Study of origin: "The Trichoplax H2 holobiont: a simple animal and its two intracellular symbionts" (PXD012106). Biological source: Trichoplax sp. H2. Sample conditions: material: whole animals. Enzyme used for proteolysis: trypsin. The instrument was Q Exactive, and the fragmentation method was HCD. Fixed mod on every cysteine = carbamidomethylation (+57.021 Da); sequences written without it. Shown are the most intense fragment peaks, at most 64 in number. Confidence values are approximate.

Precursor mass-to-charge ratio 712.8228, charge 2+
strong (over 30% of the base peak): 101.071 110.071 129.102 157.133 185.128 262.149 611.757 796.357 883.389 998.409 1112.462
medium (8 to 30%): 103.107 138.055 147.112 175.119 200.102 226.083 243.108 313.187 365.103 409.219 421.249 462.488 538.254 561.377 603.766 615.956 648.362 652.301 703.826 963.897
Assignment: LAQNDSGSNEFSR
Confidence: confident
Mods: none; Chemical formula: C57H89N19O24; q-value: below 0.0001; Neutral mass: 1423.631 Da
Fragment matches: 101.071 (Imm-Q) | 1112.462 (y10) | 796.357 (y7) | 157.133 (a2) | 998.409 (y9) | 883.389 (y8) | 262.149 (y2) | 185.128 (b2) | 611.757 (y11-H2O^2) | 175.119 (y1) | 200.102 (internal-AQ) | 313.187 (b3) | 409.219 (y3) | 243.108 (internal-QN) | 652.301 (y5) | 538.254 (y4) | 703.826 (precursor-H2O^2)